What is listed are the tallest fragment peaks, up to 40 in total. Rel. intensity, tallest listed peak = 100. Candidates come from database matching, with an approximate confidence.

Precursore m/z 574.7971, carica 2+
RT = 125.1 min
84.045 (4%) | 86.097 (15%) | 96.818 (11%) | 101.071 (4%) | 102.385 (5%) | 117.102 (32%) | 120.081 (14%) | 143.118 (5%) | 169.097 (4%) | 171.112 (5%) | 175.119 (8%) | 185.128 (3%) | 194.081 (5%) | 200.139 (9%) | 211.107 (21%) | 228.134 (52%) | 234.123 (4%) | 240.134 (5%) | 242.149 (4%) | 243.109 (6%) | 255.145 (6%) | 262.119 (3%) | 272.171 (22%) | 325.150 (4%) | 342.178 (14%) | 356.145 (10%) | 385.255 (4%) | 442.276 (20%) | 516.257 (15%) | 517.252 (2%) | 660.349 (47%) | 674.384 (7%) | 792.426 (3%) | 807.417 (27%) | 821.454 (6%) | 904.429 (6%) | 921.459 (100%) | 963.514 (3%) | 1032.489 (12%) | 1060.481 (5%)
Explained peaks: imm. Q-NH3 = 84.045, imm. L/I = 86.097, imm. Q = 101.071, imm. F = 120.081, int. GL-CO = 143.118, int. GL = 171.112, y1+ = 175.119, a2+ = 200.139, b2-NH3+ = 211.107, b2+ = 228.134, int. NF-CO = 234.123, int. QN = 243.109, y2-NH3+ = 255.145, int. NF = 262.119, y2+ = 272.171, b3-NH3+ = 325.150, b3+ = 342.178, y3+ = 385.255, y4+ = 442.276, y9-H2O++ = 516.257, y6+ = 660.349, y7+ = 807.417, y8-NH3+ = 904.429, y8+ = 921.459, y9-NH3+ = 1032.489
Best candidate: VQNFSMGLPR
Reliability: 0.99
PTMs: none; Calculated monoisotopic mass: 1147.5808 Da; Matched intensity: 80%; Observed mass: 1147.580 Da; Stretches of unproven order: V1-Q2, S5-M6

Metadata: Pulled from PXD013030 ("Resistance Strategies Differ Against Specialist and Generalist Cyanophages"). Conditions of this sample: organism: Synechococcus; treatment: cyanophage infection. Proteolysis: trypsin. Spectra were recorded on Q Exactive using HCD fragmentation.